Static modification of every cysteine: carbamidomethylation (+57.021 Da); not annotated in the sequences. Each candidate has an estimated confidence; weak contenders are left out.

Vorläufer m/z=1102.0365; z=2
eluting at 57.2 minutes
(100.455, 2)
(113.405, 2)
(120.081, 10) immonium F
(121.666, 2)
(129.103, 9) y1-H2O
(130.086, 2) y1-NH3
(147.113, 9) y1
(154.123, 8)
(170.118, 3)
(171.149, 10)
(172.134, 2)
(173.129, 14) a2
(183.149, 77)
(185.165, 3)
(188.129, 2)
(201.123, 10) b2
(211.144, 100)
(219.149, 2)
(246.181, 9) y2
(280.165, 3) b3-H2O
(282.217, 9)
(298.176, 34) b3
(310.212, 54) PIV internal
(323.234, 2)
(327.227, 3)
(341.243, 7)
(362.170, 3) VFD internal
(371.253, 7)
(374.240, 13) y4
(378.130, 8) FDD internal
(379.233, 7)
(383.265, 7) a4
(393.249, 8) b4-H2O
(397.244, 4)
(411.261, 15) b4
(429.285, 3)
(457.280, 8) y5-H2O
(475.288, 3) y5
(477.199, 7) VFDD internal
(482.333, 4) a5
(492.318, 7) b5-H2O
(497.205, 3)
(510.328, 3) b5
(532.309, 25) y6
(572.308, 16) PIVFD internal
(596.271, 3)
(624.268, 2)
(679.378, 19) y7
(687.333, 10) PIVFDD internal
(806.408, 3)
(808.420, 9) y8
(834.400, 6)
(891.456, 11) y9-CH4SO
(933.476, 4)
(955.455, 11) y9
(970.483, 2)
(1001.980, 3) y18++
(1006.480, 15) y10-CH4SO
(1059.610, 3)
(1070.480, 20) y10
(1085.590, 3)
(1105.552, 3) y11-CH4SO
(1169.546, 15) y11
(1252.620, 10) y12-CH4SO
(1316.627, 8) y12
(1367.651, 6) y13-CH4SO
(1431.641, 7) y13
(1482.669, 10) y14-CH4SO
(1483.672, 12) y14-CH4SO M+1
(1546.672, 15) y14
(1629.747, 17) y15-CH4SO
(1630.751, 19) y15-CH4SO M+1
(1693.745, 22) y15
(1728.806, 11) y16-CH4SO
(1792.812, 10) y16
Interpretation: SLPIVFDDFVDM[+15.9949]EFGTGAVK - 0.99
Modifications: oxidation on M12
Molecular formula: C101H151N21O32S
Theoretical neutral mass: 2202.0555 Da
Precursor mass error: +1.3 ppm
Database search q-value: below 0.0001
Residues whose order the peaks leave open: S1-L2, G17-A18

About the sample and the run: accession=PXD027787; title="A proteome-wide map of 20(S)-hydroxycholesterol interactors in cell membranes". Species: Mus musculus. Digested with trypsin. The technique used to fragment the peptides was HCD.